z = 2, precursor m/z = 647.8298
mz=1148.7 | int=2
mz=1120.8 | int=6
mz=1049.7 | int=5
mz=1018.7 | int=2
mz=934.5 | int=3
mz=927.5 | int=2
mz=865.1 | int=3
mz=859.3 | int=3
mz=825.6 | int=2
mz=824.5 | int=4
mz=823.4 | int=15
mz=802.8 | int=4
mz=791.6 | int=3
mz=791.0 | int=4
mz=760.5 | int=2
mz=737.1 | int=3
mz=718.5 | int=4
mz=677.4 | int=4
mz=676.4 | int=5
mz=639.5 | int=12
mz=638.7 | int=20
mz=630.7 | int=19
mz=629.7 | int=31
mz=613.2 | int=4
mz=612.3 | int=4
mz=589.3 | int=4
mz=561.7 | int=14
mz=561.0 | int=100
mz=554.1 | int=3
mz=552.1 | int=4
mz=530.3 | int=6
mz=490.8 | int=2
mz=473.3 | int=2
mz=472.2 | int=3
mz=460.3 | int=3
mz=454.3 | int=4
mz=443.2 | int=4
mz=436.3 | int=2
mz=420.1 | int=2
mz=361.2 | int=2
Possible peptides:
  SSPSLFSEVDVK, near certain
Modifications: none
Molecular formula: C57H91N13O21
Precursor error: -0.2 ppm
Explained intensity: 54%
Cleavages seen: 8 of 11
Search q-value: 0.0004
Neutral mass: 1293.645 Da
Order not shown by the fragments: P3-L5
Matched peaks: 561.0 y10 2+; 638.7 prec-H2O 2+; 823.4 y7; 676.4 y6; 1049.7 b10; 589.3 y5; 824.5 y7 isotope; 454.3 b5-H2O; 443.2 y4-NH3; 934.5 b9; 472.2 b5; 460.3 y4; 1148.7 b11; 361.2 y3

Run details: Derived from Populus tremula x Populus alba. The study asks whether poplar LYM2 paralogs and PcLYM2-2 splice variants are made as proteins and bind chitin. Leaf protein extracts of soil-grown grey poplar were enriched on chitin magnetic beads, and the pull-downs were separated by SDS-PAGE, digested in-gel and analysed by LC-MS/MS; there is no control group. Recorded for this sample: strain: INRA 717-1B4; material: leaf; extract: chitin bead affinity pull-down, SDS-PAGE gel slice in-gel tryptic digest. The digest was prepared with trypsin. Mass spectrometer used: LTQ Orbitrap Velos. The fragment scans are low resolution (about ±0.5 m/z).